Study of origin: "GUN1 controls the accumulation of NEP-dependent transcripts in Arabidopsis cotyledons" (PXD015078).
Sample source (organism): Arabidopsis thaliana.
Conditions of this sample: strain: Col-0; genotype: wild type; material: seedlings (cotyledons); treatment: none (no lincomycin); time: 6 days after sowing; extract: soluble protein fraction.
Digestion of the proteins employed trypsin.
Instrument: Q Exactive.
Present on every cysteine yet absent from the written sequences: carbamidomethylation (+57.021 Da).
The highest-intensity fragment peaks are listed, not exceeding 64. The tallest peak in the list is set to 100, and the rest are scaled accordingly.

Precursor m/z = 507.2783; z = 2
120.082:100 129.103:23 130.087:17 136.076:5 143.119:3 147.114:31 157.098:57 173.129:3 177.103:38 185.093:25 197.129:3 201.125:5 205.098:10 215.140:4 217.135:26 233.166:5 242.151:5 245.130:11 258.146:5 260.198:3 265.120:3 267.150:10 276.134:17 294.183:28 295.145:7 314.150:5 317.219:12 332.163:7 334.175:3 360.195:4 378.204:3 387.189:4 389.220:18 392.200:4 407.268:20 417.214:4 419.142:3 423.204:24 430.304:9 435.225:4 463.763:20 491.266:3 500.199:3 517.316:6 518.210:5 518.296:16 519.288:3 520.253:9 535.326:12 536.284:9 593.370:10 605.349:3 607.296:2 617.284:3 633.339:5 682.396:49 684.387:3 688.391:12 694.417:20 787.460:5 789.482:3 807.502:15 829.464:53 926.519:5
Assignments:
120.08: immonium F
157.10: a2
829.46: y6
682.40: y5
147.11: y1
294.18: y2
217.14: int PF-CO
185.09: b2
423.20: int FFQ
129.10: y1-H2O
407.27: y3
463.76: y7²⁺
389.22: int FQL
276.13: int FQ
130.09: y1-NH3
518.30: y4-NH3
535.33: y4
245.13: int PF
267.15: int FF-CO
295.15: int FF
332.16: b3
517.32: y4-H2O
242.15: int QL
633.34: int PFFQL
314.15: b3-H2O
926.52: y7
392.20: int PFF
607.30: b5
Call: SPFFQLFK - 0.99
Molecular formula: C52H72N10O11 | Calculated monoisotopic mass: 1012.5382 Da | Precursor mass error: +3.8 ppm | Intensity explained: 72% | Cleavages seen: 7 of 7 | Neutral mass: 1012.542 Da